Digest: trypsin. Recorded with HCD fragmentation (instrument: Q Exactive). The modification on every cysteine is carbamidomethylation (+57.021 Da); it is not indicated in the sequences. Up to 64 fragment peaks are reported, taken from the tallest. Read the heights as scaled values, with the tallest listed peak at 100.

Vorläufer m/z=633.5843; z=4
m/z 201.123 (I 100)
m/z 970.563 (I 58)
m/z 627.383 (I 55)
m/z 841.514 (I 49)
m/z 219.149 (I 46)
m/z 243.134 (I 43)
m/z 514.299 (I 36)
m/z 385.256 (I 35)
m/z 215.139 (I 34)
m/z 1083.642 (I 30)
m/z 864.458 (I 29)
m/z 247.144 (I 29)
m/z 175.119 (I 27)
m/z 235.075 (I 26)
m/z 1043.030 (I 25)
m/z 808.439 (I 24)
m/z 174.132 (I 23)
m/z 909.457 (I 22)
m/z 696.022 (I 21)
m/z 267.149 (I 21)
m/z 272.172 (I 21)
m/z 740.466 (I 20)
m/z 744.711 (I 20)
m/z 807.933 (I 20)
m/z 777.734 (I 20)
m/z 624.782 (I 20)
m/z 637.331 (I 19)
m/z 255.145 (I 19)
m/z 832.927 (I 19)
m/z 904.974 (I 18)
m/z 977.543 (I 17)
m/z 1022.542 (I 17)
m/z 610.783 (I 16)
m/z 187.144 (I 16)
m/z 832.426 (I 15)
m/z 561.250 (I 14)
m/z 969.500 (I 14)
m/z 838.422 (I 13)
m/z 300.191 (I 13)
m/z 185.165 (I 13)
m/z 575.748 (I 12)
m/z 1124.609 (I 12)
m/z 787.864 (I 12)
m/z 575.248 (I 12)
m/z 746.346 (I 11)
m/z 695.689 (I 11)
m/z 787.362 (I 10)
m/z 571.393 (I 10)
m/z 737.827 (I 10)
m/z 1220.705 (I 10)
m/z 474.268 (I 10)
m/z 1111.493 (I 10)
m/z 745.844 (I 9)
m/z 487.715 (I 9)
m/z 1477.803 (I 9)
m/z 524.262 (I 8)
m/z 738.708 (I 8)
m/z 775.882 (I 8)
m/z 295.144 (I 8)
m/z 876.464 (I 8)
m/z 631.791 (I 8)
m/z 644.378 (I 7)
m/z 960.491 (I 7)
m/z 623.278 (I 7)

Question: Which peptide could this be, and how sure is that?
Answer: SIVFFEGHHEQHLETILELPR
Assignment confidence: very strong, 99%

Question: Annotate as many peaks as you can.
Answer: y1 175.12 | int(TI-CO) 187.14 | b2 201.12 | int(TI) 215.14 | int(VF-CO) 219.15 | int(LE) 243.13 | int(VF) 247.14 | y2-NH3 255.15 | int(FF-CO) 267.15 | y2 272.17 | int(FF) 295.14 | b3 300.19 | y3 385.26 | y4 514.30 | y5 627.38 | y17³⁺ 695.69 | y17³⁺ iso1 696.02 | y6 740.47 | y18³⁺ 744.71 | y19³⁺ 777.73 | y13²⁺ 807.93 | y13²⁺ iso1 808.44 | y7 841.51 | y14²⁺ 876.46 | y15²⁺ 904.97 | y16-H2O²⁺ 960.49 | y16²⁺ 969.50 | y8 970.56 | y17²⁺ 1043.03 | y9 1083.64 | y10 1220.71 | y12 1477.80

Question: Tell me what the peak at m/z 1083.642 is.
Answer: At m/z 1083.642 the ion is y9, which denotes the last 9 residues (LETILELPR), charge 1+.